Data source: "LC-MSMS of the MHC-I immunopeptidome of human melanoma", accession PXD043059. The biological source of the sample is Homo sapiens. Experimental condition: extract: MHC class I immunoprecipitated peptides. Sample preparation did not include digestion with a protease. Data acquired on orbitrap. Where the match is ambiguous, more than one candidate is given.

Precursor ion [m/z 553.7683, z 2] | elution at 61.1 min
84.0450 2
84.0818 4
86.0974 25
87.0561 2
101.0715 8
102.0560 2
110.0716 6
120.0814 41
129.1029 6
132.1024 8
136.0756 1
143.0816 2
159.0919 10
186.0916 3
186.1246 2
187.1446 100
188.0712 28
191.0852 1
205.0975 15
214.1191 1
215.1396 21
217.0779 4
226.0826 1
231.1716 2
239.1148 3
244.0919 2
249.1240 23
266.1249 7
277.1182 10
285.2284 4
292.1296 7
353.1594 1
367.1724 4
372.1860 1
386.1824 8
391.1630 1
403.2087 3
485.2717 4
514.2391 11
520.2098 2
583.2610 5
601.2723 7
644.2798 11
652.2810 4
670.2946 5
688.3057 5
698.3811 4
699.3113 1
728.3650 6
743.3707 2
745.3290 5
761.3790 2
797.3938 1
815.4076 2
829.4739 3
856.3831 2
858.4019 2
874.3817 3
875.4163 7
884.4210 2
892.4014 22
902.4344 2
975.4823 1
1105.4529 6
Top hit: TLFTHQSSW
Conf.: 0.99
Modifications: none
Molecular formula: C51H71N13O15
Calculated monoisotopic mass: 1105.5193 Da
Error: +2.5 ppm
Backbone bonds with an ion: 6 of 8
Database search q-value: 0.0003
Assigned peaks: imm Q-NH3 at 84.0450; imm L/I at 86.0974; imm Q at 101.0715; imm H at 110.0716; imm F at 120.0814; imm W at 159.0919; a2 at 187.1446; y1 at 205.0975; b2 at 215.1396; internal TH at 239.1148; internal FT at 249.1240; internal HQ at 266.1249; y2 at 292.1296; internal HQS at 353.1594; internal THQ at 367.1724; internal FTH at 386.1824; internal FTHQ at 514.2391; y5 at 644.2798; b6 at 728.3650; y6 at 745.3290; b7-H2O at 797.3938; b7 at 815.4076; y7-H2O at 874.3817; b8-H2O at 884.4210; y7 at 892.4014; b8 at 902.4344